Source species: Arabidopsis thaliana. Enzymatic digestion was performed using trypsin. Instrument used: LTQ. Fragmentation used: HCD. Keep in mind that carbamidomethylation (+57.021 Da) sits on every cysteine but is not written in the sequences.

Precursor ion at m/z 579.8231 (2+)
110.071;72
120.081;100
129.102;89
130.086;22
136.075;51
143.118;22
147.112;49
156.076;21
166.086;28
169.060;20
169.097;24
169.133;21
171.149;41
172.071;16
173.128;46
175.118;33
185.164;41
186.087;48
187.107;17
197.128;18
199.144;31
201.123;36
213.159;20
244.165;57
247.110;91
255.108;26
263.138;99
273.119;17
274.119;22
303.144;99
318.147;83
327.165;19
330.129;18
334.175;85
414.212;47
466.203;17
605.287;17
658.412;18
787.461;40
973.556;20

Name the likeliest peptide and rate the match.
ANSVELLSTPK (high, 99%)

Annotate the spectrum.
129.102 (y1-18); 130.086 (y1-17); 147.112 (y1); 169.060 (b2-17); 186.087 (b2); 244.165 (y2); 255.108 (b3-18); 273.119 (b3); 658.412 (y6); 787.461 (y7); 973.556 (y9)

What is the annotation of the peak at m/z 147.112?
The ion at m/z 147.112 is y1, corresponding to the last residue (K), charge 1+.